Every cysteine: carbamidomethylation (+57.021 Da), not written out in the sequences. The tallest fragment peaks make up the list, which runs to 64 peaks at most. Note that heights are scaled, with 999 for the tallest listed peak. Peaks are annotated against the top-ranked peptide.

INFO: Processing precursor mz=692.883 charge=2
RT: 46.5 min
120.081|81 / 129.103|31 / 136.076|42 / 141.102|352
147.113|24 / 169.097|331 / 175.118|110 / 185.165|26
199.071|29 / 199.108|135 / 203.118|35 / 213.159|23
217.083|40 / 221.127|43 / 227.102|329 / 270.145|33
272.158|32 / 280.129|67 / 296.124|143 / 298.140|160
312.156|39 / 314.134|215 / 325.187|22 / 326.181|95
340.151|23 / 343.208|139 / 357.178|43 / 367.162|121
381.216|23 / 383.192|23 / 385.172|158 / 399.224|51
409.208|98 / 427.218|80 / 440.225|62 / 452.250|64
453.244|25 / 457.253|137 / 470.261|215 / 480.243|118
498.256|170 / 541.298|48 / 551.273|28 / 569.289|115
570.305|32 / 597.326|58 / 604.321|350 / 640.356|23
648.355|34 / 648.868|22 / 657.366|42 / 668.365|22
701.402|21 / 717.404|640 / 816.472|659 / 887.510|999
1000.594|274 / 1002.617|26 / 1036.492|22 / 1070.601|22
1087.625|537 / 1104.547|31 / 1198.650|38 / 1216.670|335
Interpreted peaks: {"175.118": "y1 +R", "343.208": "y3 +PA", "457.253": "y4 +N", "604.321": "y5 +F", "717.404": "y6 +L", "816.472": "y7 +V", "887.510": "y8 +A", "1000.594": "y9 +L", "1087.625": "y10 +S", "1216.670": "y11 +E", "657.366": "y12++ +P", "169.097": "b2 +AP", "298.140": "b3 +E", "385.172": "b4 +S", "498.256": "b5 +L", "569.289": "b6 +A", "668.365": "b7 +V", "326.181": "y3-NH3", "440.225": "y4-NH3", "1070.601": "y10-NH3", "1198.650": "y11-H2O", "648.355": "y12-H2O++", "280.129": "b3-H2O", "367.162": "b4-H2O", "480.243": "b5-H2O", "141.102": "a2", "270.145": "a3", "357.178": "a4", "470.261": "a5", "541.298": "a6", "185.165": "internal VL-CO", "199.071": "internal ES-H2O", "199.108": "internal PE-CO", "213.159": "internal VL", "217.083": "internal ES", "227.102": "internal PE", "272.158": "internal SLA", "296.124": "internal PES-H2O", "314.134": "internal PES", "427.218": "internal PESL", "597.326": "internal PESLAV", "120.081": "immonium F"}
Peptide call: APESLAVLFNPAR
Probability correct: 0.99
PTMs: none
Share of listed intensity explained: 91%
Species: Escherichia coli
Precursor neutral mass: 1383.751 Da
Order taken from the database: P11-A12

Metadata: Organisms in this study: Escherichia coli and Saccharomyces cerevisiae. Cleaved with trypsin. Instrument: Orbitrap Exploris 480; fragmentation: HCD.